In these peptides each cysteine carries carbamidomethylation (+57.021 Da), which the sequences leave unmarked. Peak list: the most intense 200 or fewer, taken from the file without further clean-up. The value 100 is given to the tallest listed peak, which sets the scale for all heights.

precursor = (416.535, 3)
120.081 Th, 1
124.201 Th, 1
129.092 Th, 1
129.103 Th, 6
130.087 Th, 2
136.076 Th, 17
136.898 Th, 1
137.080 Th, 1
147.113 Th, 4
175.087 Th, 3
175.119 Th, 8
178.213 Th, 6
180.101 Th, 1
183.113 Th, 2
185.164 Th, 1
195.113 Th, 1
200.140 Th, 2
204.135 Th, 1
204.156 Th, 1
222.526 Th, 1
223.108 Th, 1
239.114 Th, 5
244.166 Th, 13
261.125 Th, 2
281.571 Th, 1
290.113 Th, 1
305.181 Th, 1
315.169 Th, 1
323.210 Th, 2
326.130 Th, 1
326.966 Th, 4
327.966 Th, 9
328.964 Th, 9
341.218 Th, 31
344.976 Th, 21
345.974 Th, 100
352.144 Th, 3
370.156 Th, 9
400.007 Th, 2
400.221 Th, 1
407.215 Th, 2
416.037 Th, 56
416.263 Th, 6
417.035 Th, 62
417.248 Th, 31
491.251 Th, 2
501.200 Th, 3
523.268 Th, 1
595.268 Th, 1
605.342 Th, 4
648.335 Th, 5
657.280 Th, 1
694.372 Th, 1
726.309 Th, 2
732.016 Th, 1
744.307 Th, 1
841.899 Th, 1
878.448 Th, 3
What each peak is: 129.103 y1-H2O; 130.087 y1-NH3; 136.076 imm(Y); 137.080 imm(Y) isotope; 147.113 y1; 244.166 y2; 323.210 y3-H2O; 341.218 y3; 352.144 b3-H2O; 370.156 b3; 501.200 b4; 648.335 y6; 657.280 b6; 726.309 b7-H2O; 744.307 b7; 878.448 y8
Best candidate: MTHMVGSYPPK 99%
PTMs: none | Elemental formula: C55H86N14O15S2 | Backbone bonds with an ion: 8 of 10 | Order not shown by the fragments: M1-H3

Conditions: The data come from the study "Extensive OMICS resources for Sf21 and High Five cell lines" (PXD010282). Species listed for the study: Spodoptera frugiperda and Trichoplusia ni. Experimental condition: strain: High Five; material: cells; extract: tryptic peptides, high pH reversed-phase prefractionated; method: MaxQuant Andromeda peak list, HCD FTMS. The protein sample was treated with trypsin for digestion. Fragments with a clear isotope pattern were recalculated as singly charged ions.